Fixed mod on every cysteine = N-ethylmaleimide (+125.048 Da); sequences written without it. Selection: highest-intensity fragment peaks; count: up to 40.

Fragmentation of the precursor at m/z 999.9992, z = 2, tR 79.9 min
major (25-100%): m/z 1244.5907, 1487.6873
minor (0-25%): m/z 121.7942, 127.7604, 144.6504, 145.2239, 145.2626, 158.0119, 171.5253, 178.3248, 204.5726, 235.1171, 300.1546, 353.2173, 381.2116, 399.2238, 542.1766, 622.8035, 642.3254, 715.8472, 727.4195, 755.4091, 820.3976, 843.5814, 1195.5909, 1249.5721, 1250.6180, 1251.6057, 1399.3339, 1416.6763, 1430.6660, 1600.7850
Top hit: EGLVIGWPAQQANMDELK (prob. 90%)
Mods: none; Molecular formula: C88H139N23O28S; Calculated monoisotopic mass: 1997.9881 Da; Precursor mass error: -2.1 ppm; Bonds covered: 6 of 17; Observed mass: 1997.984 Da; Order not shown by the fragments: E1-L3, P8-Q11, A12-K18
Fragment annotation:
ion	m/z
b3	300.1546
b4-H2O	381.2116
b4	399.2238
y11(2+)	622.8035
y12(2+)	715.8472
b7	755.4091
y7	820.3976
y11	1244.5907
y12	1430.6660
y13	1487.6873
y14	1600.7850

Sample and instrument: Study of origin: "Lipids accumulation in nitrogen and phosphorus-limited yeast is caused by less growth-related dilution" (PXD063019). Species listed for the study: Yarrowia lipolytica and Rhodotorula toruloides. Experimental condition: strain: IFO0880; material: cells; method: label-free data-dependent acquisition, Orbitrap Fusion Lumos. Proteins were digested with trypsin. Dissociation method: HCD.